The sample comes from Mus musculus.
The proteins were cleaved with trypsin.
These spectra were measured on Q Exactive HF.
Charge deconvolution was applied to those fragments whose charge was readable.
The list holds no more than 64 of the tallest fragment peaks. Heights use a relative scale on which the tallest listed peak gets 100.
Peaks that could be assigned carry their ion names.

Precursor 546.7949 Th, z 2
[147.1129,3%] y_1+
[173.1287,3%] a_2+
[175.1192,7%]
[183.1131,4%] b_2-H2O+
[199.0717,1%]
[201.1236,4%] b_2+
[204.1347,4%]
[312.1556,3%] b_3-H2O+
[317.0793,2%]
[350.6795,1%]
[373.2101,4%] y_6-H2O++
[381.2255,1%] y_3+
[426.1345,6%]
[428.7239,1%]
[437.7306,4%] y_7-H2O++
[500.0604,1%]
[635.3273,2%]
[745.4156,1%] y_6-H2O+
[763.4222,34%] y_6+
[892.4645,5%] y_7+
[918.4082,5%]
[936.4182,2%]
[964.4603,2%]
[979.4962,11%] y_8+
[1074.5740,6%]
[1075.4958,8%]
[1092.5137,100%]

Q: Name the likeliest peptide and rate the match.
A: LSEPERPHK (secure, 99%)

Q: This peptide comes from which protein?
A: Elongin-A (Eloa, Q8CB77), residues 136 to 144.